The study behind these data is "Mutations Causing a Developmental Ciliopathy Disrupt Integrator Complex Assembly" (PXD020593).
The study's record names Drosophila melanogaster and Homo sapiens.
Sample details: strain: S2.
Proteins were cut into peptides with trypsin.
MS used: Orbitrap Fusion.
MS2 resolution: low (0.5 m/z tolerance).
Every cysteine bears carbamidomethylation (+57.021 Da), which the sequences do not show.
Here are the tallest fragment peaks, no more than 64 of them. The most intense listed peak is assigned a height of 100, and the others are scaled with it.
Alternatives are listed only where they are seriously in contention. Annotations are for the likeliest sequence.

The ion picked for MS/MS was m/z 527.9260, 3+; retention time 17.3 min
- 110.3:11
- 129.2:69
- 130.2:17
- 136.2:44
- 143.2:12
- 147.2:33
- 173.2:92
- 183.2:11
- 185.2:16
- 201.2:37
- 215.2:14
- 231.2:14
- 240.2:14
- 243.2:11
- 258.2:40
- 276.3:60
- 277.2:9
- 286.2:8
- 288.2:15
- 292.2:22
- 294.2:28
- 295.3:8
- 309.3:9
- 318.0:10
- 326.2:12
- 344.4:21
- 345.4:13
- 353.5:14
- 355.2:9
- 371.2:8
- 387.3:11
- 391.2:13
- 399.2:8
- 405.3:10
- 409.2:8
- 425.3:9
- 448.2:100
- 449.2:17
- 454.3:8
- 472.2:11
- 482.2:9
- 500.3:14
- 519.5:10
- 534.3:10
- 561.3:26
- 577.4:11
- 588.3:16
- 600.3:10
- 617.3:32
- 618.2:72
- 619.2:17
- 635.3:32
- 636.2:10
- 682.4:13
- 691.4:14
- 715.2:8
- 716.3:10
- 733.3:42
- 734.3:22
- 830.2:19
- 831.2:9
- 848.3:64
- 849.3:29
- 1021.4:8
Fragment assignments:
147.2	y1
276.3	y2
391.2	y3
448.2	y4
561.3	y5
618.2	y6
733.3	y7
848.3	y8
292.2	b2
405.3	b3
534.3	b4
635.3	b5
425.3	b7^2
1021.4	b9
600.3	y6-H2O
617.3	b5-H2O
716.3	y7-NH3 or b6-H2O
136.2	immonium Y
449.2	y4+i
619.2	y6+i
636.2	b5+i
849.3	y8+i
Rank 1: YKIETVDDGLGDEK
Reliability: secure
Other candidates: none found
Chemical formula: C68H108N16O27
Theoretical neutral mass: 1580.7570 Da